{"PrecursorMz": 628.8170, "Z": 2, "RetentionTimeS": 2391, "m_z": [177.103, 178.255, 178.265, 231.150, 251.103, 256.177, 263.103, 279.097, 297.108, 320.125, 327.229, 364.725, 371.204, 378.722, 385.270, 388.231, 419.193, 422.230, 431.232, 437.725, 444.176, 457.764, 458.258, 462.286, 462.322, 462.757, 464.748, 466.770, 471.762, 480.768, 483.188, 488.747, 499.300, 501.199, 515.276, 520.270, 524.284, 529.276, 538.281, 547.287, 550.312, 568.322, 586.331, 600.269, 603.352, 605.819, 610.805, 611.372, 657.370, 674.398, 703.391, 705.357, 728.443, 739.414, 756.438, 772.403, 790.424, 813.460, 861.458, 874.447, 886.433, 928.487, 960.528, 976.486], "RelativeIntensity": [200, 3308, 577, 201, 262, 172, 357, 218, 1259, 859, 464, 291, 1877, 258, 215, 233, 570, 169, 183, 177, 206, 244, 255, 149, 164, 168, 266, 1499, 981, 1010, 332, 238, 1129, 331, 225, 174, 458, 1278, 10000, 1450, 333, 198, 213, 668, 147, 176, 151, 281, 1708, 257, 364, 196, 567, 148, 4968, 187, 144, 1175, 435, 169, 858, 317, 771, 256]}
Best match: RVDKSAVGFDY
Estimated probability: 99%
Modified residues: none; Chemical formula: C56H85N15O18; Calculated mass: 1255.6197 Da; Error: -0.2 ppm; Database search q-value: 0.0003; Species: Homo sapiens; Precursor neutral mass: 1255.619 Da
Interpreted peaks: b10++ 538.28; b7+ 756.44; b3+ 371.20; b6+ 657.37; b10-H2O++ 529.28; y2+ 297.11; b8+ 813.46; b4+ 499.30; b9++ 480.77; b9-H2O++ 471.76; internal-GFD 320.13; y8+ 886.43; b9+ 960.53; y5+ 600.27; internal-VGFD 419.19; a7+ 728.44; internal-FD 263.10; y4-H2O+ 483.19; y4+ 501.20; b7++ 378.72; y2-H2O+ 279.10; b5+ 586.33; y3+ 444.18; b5-H2O+ 568.32; b2+ 256.18; b7-NH3+ 739.41

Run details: This sample is of Homo sapiens origin. Experimental condition: material: brain tumor tissue; clinical group: medulloblastoma; extract: HLA class I immunoprecipitation (W6/32). Note that the peptides were measured with no protease digestion. Fragment spectra were generated by CID and measured on Orbitrap Fusion Lumos.